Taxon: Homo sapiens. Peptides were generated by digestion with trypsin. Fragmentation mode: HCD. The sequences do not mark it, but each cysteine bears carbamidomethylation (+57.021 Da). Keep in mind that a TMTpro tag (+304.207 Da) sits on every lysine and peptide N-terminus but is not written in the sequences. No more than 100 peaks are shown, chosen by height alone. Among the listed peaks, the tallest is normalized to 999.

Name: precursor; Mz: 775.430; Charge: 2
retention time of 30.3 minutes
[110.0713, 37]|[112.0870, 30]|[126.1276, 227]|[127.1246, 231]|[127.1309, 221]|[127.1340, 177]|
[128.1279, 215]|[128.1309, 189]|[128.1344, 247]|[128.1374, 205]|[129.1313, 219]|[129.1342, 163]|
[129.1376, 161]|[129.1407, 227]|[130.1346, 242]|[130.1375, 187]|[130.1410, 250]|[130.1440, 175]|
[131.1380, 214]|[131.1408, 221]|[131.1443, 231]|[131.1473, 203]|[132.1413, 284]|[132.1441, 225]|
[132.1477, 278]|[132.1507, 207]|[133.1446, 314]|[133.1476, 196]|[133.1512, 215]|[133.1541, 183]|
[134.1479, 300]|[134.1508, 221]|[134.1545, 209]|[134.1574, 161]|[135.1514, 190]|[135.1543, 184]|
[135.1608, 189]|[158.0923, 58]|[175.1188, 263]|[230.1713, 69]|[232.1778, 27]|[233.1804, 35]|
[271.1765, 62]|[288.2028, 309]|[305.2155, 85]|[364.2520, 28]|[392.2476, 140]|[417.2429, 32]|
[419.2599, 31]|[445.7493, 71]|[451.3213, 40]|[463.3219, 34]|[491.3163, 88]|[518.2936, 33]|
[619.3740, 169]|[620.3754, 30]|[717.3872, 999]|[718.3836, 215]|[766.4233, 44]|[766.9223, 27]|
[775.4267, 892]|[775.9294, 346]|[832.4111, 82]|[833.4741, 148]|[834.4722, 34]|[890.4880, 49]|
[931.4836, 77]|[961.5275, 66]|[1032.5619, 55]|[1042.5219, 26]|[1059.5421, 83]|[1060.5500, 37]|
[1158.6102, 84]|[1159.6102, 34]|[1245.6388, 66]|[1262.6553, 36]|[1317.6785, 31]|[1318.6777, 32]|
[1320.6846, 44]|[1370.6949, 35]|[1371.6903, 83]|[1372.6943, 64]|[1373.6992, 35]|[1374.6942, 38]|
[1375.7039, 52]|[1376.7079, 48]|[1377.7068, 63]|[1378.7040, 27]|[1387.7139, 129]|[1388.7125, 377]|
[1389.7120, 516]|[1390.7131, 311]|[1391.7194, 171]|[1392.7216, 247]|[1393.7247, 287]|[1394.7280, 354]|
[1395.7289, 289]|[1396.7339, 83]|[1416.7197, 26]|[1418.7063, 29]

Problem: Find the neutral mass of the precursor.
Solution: Mass (neutral) 1548.845 Da, computed as (m/z − 1.00728) × 2.

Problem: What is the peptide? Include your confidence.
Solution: SVQVN[+0.9840]GAATELR
Reliability: near certain

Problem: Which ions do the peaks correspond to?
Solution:
175.1188	y1
288.2028	y2
417.2429	y3
518.2936	y4
717.3872	y7
832.4111	y8
931.4836	y9
1059.5421	y10
1158.6102	y11
392.2476	b1
491.3163	b2
619.3740	b3
833.4741	b5
890.4880	b6
961.5275	b7
1032.5619	b8
1262.6553	b10
158.0923	y1-NH3
271.1765	y2-NH3
1042.5219	y10-NH3
1245.6388	b10-NH3
364.2520	a1
463.3219	a2
766.4233	p-H2O²⁺
775.4267	p²⁺
112.0870	immonium R-NH3
305.2155	cleaved tag
126.1276	reporter
127.1246	reporter
127.1309	reporter
127.1340	reporter
128.1279	reporter
128.1309	reporter
128.1344	reporter
128.1374	reporter
129.1313	reporter
129.1342	reporter
129.1376	reporter
129.1407	reporter
130.1346	reporter
130.1375	reporter
130.1410	reporter
130.1440	reporter
131.1380	reporter
131.1408	reporter
131.1443	reporter
131.1473	reporter
132.1413	reporter
132.1441	reporter
132.1477	reporter
132.1507	reporter
133.1446	reporter
133.1476	reporter
133.1512	reporter
133.1541	reporter
134.1479	reporter
134.1508	reporter
134.1545	reporter
134.1574	reporter
135.1514	reporter
135.1543	reporter
135.1608	reporter
620.3754	b3 isotope
766.9223	p-H2O²⁺ isotope
775.9294	p²⁺ isotope
834.4722	b5 isotope
1060.5500	y10 isotope
1159.6102	y11 isotope

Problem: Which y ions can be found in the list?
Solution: y1, y2, y3, y4, y7, y8, y9, y10 and y11.

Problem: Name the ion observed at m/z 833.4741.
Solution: For m/z 833.4741, the assignment is b5: the first 5 residues (SVQVN), charge 1+.